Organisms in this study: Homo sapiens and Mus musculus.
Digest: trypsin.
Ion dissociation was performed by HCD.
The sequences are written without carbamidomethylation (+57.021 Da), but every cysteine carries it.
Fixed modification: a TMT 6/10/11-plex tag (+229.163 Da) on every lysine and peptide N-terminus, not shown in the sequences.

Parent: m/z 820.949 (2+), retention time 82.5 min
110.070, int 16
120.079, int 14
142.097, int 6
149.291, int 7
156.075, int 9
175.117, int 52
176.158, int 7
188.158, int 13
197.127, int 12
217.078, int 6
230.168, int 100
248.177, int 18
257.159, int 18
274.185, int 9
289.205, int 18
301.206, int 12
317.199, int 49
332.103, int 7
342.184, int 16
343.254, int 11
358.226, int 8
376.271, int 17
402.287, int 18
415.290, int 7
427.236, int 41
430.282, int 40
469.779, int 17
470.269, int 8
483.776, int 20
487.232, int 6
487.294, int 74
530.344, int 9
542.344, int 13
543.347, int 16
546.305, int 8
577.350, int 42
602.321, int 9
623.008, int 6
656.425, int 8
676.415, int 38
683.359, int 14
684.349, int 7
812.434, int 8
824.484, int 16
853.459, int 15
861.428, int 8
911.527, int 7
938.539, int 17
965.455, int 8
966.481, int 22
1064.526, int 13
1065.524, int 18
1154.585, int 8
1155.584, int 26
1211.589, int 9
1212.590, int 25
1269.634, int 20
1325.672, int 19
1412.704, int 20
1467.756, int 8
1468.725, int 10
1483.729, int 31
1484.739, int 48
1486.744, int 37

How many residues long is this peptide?
12 amino acid residues.

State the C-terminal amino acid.
Arginine, written R.

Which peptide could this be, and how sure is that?
SLFVFSEDNVVR 0.99

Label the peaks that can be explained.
{"y1": 175.117, "y2": 274.185, "y4": 487.294, "y5": 602.321, "y8": 965.455, "y9": 1064.526, "y10": 1211.589, "b1": 317.199, "b2": 430.282, "b3": 577.350, "b4": 676.415, "b8": 1154.585, "y2-NH3": 257.159, "y4-NH3": 470.269, "a1": 289.205, "a2": 402.287, "SED internal": 332.103, "F immonium": 120.079, "intact tag": 230.168}

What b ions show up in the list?
b1, b2, b3, b4 and b8.

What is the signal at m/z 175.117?
The peak at m/z 175.117 belongs to y1, i.e. the last residue (R), charge 1+.

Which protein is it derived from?
Voltage-dependent N-type calcium channel subunit alpha-1B (CACNA1B, Q00975, Homo sapiens), residues 74 to 85; the same sequence is also encoded elsewhere (other genes: 1).